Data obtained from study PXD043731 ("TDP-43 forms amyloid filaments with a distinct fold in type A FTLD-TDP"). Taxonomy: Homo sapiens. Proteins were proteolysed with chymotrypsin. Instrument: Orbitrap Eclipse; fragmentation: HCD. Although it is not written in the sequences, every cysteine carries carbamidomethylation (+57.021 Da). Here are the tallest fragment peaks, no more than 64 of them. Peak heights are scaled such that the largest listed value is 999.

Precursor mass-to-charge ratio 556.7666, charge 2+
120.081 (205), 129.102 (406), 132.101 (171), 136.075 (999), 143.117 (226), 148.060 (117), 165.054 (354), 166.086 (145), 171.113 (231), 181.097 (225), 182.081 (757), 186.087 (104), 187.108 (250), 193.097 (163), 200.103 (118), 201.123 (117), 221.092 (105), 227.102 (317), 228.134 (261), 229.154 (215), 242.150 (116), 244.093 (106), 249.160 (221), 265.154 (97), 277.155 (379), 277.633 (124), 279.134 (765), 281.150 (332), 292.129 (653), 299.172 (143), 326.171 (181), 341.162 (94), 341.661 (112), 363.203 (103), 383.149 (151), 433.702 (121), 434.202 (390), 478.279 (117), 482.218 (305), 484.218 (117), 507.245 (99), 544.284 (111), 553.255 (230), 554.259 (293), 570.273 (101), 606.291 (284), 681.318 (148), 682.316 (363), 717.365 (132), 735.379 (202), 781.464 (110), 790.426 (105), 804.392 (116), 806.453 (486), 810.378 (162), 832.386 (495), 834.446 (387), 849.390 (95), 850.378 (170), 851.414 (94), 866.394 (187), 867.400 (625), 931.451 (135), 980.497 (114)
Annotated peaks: 136.08 Y immonium, 182.08 y(1), 832.39 b(7), 281.15 y(2), 606.29 b(5), 120.08 F immonium, 326.17 int PEV, 931.45 b(8), 804.39 a(7), 507.25 y(4)
ID: SKDQFPEVY, 0.50